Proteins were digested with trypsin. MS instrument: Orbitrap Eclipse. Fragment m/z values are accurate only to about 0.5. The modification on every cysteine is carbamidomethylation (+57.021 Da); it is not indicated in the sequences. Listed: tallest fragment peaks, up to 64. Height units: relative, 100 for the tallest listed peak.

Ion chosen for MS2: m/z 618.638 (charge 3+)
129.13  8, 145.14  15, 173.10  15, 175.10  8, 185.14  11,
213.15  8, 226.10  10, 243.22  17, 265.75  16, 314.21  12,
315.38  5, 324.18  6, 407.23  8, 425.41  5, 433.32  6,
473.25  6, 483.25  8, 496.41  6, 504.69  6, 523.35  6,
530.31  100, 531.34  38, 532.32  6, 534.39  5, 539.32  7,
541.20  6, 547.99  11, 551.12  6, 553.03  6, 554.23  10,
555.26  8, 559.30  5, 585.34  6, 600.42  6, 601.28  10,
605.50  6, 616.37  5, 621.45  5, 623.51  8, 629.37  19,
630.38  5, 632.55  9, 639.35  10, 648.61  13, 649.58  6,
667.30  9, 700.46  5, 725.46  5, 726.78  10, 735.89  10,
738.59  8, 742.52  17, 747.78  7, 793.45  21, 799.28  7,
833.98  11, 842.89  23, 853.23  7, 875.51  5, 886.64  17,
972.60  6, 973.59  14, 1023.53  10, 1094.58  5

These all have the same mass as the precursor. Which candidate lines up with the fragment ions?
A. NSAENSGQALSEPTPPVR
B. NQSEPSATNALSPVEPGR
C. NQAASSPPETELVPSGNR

The peptide is NQAASSPPETELVPSGNR (C).

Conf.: 0.99
Ions assigned:
y2²⁺	145.14
y1	175.10
b2-NH3	226.10
b2	243.22
y5²⁺	265.75
b3	314.21
y4	433.32
b10-H2O²⁺	483.25
y5	530.31
y5+i	531.34
b6-H2O	541.20
b11-H2O²⁺	547.99
b6	559.30
y6	629.37
y6+i	630.38
b7-NH3 or y12-H2O²⁺	639.35
y12²⁺	648.61
y7	742.52
y9	972.60
b11-H2O	1094.58